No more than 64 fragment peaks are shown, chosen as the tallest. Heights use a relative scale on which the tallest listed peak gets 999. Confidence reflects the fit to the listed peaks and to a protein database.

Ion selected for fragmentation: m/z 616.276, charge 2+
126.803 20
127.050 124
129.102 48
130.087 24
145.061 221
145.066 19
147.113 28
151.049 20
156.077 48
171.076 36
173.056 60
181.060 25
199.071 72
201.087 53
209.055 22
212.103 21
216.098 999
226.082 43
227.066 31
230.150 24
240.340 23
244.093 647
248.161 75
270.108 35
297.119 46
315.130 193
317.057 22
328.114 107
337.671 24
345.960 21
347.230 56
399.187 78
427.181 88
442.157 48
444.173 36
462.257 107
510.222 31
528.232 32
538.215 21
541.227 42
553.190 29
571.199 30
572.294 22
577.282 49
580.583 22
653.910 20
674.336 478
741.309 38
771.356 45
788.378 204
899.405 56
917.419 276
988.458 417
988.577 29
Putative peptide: [Carbamidomethyl]-DAAENPDDVTK
Certainty: more likely than not
Alternative assignments: D[Carbamidomethyl]AAENPDDVTK - less likely
From protein: 60S ribosomal protein L13 (LOC113497028, A0A7E5VV98) | Taxon: Trichoplusia ni
Annotation, assuming the first:
129.102: y1-H2O
130.087: y1-NH3
145.061: a1
147.113: y1
173.056: b1
201.087: internal AE
212.103: internal NP
216.098: a2
226.082: b2-H2O
230.150: y2-H2O
244.093: b2
248.161: y2
297.119: b3-H2O
315.130: b3
328.114: internal PDD
337.671: y6 2+
347.230: y3
427.181: internal PDDV
442.157: internal NPDD
444.173: b4
462.257: y4
528.232: internal PDDVT
577.282: y5
674.336: y6
771.356: y7-NH3
788.378: y7
899.405: y8-H2O
917.419: y8
988.458: y9

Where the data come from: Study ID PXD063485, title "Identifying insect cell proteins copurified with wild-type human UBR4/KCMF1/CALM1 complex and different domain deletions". The sample analysed here came from Trichoplusia ni. Human UBR4/KCMF1/CALM1 E4 ubiquitin ligase complexes (wild type and deletions of the KCMF1 ZZ-DZB domain, the UBR4 BS2 domain or the UBR4 UBL domain) were purified from insect cells. LC-MS identified insect proteins that copurify with the complexes, looking for proteins lost on domain deletion. Digests with three proteases were used to map the native N-termini of the copurified proteins. Each run is a combined search result covering several complex variants. Conditions of this sample: strain: High Five cells; material: purified recombinant human UBR4/KCMF1/CALM1 complex with copurified insect proteins; extract: HisTrap affinity and size-exclusion purification. Peptides were produced with trypsin as the protease. Instrument: Orbitrap Exploris 480 (fragmentation by HCD).